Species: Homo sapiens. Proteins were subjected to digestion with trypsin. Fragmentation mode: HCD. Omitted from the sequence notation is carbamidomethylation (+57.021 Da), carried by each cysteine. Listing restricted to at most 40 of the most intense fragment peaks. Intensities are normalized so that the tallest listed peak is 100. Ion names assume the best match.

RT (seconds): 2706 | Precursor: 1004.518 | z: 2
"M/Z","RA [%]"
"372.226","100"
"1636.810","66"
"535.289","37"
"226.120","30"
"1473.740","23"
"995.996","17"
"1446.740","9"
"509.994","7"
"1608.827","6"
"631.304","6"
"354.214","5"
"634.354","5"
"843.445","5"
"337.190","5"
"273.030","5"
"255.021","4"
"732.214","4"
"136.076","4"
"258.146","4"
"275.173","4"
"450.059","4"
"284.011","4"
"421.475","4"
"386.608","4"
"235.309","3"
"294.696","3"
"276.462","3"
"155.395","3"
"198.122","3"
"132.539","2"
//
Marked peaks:
  275.17 y2
  372.23 y3
  535.29 y4
  634.35 y5
  1473.74 b13
  1636.81 b14
  258.15 y2-NH3
  354.21 y3-H2O
  996.00 precursor-NH3++
  226.12 PQ internal
  136.08 imm Y
Candidate sequences: {"NAGENTFLREEIVYPQK": "probable, 90%"}
PTMs: none; Molecular formula: C89H138N24O29; Intensity explained: 78%; Bonds covered: 4 of 16; Species: Homo sapiens; Residues whose order the peaks leave open: N1-I12, Q16-K17